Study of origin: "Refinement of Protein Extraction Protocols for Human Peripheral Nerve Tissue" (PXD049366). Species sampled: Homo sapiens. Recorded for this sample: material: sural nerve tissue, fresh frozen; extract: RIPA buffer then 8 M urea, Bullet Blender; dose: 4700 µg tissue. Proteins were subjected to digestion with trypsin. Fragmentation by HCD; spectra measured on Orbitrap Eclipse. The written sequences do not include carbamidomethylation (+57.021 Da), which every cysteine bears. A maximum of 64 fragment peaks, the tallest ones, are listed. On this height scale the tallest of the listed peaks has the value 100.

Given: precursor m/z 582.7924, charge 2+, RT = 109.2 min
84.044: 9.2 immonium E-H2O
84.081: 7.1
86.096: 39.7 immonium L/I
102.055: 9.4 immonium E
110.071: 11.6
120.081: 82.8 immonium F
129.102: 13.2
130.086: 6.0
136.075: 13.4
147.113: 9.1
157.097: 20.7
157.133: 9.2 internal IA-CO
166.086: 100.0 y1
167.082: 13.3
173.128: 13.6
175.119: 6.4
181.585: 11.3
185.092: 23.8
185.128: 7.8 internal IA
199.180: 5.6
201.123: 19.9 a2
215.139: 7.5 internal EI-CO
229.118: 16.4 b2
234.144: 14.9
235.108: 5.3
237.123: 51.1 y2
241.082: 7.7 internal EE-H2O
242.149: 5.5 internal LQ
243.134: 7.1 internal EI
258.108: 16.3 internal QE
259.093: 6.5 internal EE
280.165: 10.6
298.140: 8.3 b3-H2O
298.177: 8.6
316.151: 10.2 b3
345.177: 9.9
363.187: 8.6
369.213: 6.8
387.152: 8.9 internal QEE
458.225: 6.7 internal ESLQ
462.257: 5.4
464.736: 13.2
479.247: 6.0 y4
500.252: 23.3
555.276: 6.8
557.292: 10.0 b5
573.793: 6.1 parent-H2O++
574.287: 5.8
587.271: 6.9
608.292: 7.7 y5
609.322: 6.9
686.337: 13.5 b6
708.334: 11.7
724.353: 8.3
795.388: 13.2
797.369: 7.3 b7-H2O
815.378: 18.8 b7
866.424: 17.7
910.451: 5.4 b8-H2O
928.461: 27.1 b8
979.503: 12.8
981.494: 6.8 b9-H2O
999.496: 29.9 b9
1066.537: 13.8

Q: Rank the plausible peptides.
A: VESLQEEIAF
Chance of being right: 99%

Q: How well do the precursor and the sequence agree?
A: Error -0.7 ppm vs. calculated m/z 582.7928.

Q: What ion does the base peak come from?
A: Identity of m/z 166.086: y1 - the last residue (F), charge 1+.

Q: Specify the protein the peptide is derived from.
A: Vimentin (VIM, P08670), residues 224 to 233.

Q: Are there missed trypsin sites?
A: There are none.